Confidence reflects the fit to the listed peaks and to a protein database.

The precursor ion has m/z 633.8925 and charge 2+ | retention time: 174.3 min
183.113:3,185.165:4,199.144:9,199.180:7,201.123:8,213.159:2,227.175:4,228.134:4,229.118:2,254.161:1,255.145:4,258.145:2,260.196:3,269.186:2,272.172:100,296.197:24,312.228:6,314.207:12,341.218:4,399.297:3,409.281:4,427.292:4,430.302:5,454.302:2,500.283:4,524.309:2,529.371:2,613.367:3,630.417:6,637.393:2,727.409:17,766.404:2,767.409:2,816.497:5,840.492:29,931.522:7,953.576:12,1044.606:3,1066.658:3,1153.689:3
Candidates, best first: {"LSLILNIIDPR": "99%"}
Mods: none | Monoisotopic mass: 1265.7707 Da | Error: -0.2 ppm | Matched intensity: 81% | Bond coverage: 8 of 10 | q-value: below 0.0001 | Source protein: Magnesium-chelatase 38 kDa subunit (bchI, Q93SW1) | Protein's organism: Chlorobaculum tepidum | Neutral mass: 1265.770 Da
Marked peaks: y2 = 272.172, y7 = 840.492, b3-H2O = 296.197, y6 = 727.409, b3 = 314.207, y8 = 953.576, b2 = 201.123, int(LI-CO) = 199.180, int(LN) = 228.134, int(LI) = 227.175, b4 = 427.292, b4-H2O = 409.281, y4 = 500.283, y2-NH3 = 255.145, int(ILN) = 341.218, a4 = 399.297, b2-H2O = 183.113, y9 = 1066.658, y5 = 613.367, y10 = 1153.689, int(ID) = 229.118, int(LILN) = 454.302, b6-NH3 = 637.393, y2-H2O = 254.161

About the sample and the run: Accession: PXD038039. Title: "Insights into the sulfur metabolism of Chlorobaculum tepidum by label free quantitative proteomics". Sample organism: Chlorobaculum tepidum TLS. Experimental condition: material: whole cell lysate; time: 20 hours post incubation. The digestion used trypsin. Tandem mass spectra were obtained by HCD.